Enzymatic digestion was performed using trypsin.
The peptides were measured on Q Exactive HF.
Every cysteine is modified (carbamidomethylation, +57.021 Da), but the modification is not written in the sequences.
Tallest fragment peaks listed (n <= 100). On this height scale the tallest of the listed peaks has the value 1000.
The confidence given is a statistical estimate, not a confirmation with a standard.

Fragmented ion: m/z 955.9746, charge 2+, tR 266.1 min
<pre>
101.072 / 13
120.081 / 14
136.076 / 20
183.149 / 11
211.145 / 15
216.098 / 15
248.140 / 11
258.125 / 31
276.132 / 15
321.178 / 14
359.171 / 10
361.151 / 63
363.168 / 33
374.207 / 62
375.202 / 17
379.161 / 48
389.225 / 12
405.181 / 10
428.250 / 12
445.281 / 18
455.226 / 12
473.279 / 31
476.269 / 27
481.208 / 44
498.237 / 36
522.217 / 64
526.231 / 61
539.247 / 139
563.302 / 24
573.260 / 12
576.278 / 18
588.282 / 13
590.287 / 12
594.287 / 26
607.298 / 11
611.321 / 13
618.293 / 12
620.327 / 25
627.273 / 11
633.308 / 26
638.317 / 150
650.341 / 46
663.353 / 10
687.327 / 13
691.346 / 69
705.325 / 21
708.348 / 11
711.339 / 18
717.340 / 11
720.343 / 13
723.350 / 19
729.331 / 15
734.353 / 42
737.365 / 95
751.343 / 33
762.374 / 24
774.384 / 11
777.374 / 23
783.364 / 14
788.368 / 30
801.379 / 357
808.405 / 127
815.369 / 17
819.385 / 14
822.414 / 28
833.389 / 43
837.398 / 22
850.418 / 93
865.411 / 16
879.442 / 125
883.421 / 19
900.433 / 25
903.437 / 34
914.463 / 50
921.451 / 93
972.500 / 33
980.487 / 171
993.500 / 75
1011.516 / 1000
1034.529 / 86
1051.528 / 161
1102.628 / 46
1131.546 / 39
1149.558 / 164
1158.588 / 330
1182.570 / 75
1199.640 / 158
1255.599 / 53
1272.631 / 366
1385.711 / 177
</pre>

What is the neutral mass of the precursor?
It is 1909.935 Da, since (m/z − 1.00728) × 2 gives that value.

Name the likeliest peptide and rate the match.
1. YSQFINFPIYVW[+31.9898]SSK | 0.90

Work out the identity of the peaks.
101.07: imm(Q) | 120.08: imm(F) | 136.08: imm(Y) | 183.15: int. PI-CO | 211.15: int. PI | 216.10: int. SQ | 321.18: y3 | 359.17: int. NFP | 361.15: b3-H2O | 363.17: int. SQF | 374.21: int. PIY | 375.20: int. FIN | 379.16: b3 | 405.18: int. VW[+31.9898]S | 473.28: int. PIYV | 481.21: int. YVW[+31.9898] | 498.24: a4 | 522.22: y4-NH3 | 526.23: b4 | 539.25: y4 | 638.32: y5 | 691.35: int. PIYVW[+31.9898] | 783.36: y6-H2O | 801.38: y6 | 822.41: y13-NH3 2+ | 900.43: b7 | 914.46: y7 | 993.50: y8-H2O | 1011.52: y8 | 1158.59: y9 | 1272.63: y10 | 1385.71: y11

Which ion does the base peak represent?
m/z 1011.516 is identified as y8, representing the last 8 residues (PIYVWSSK), charge 1+.

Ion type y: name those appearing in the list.
y3, y4, y5, y6, y7, y8, y9, y10 and y11.

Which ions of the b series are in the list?
b3, b4 and b7.